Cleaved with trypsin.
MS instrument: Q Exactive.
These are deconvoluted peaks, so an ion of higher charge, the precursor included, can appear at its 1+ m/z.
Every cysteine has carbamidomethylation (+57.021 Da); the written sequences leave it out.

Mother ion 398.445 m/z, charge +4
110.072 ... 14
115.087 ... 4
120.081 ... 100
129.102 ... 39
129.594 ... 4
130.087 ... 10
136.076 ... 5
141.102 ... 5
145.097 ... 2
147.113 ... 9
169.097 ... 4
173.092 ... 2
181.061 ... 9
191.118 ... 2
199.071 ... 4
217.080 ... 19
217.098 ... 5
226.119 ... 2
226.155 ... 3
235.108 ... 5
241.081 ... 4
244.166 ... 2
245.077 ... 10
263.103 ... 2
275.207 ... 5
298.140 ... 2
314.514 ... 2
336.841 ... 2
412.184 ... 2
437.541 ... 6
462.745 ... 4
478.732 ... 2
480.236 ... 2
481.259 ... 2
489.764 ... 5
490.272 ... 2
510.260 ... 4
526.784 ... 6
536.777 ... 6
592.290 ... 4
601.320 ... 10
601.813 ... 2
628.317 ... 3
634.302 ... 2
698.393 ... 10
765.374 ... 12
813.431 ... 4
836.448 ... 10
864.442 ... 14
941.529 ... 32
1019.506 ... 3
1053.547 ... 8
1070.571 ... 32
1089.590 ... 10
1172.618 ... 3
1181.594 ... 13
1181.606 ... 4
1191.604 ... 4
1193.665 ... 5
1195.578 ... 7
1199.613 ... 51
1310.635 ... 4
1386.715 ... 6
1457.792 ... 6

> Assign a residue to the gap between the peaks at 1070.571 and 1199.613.
They sit 129.042 apart, and that matches glutamate (E) (residue mass 129.043).

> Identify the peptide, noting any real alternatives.
FDEEESRPSNRPK (confidence 0.99)

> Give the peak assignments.
imm(F) = 120.081, y1-H2O = 129.102, y1-NH3 = 130.087, y1 = 147.113, int. ES-H2O = 199.071, int. ES = 217.080, y2-H2O = 226.155, a2 = 235.108, y2 = 244.166, int. DE = 245.077, b2 = 263.103, y8+++ = 314.514, y9-H2O++ = 526.784, y6 = 698.393, y8 = 941.529, y9-NH3 = 1053.547, y9 = 1070.571, y10-H2O = 1181.606, y10 = 1199.613, y11-H2O = 1310.635